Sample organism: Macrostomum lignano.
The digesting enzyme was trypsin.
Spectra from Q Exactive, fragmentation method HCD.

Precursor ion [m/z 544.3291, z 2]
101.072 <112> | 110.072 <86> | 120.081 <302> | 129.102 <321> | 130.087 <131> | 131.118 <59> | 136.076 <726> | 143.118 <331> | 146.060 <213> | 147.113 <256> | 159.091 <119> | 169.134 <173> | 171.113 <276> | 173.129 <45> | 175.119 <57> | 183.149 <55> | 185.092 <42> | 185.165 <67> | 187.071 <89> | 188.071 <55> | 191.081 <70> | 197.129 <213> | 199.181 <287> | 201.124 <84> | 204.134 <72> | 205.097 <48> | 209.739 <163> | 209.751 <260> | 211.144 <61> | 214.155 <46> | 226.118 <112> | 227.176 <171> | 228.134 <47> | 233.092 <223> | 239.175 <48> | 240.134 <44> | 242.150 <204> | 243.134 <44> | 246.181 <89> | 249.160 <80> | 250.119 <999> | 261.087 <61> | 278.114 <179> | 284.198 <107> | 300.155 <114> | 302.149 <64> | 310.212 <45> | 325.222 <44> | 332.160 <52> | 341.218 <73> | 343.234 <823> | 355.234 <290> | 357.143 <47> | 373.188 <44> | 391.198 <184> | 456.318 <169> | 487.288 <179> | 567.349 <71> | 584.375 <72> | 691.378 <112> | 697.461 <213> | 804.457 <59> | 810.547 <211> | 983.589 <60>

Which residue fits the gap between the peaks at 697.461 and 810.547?
gap=113.086; residue=leucine or isoleucine (L/I); residue mass=113.084

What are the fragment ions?
immonium Q = 101.072; y1-H2O = 129.102; y1-NH3 = 130.087; immonium Y = 136.076; y1 = 147.113; int(PV-CO) = 169.134; int(LP-CO) = 183.149; int(PV) = 197.129; int(LL-CO) = 199.181; int(LP) = 211.144; int(LQ-CO) = 214.155; int(LL) = 227.176; int(LQ) = 242.150; y2 = 246.181; a2 = 250.119; b2-NH3 = 261.087; b2 = 278.114; int(LPV) = 310.212; y3-H2O = 325.222; y3 = 343.234; int(LLQ) = 355.234; b3-H2O = 373.188; b3 = 391.198; y4 = 456.318; y5-NH3 = 567.349; y5 = 584.375; y6 = 697.461; y7 = 810.547

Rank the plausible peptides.
NYLLQLPVK (confidence 0.99)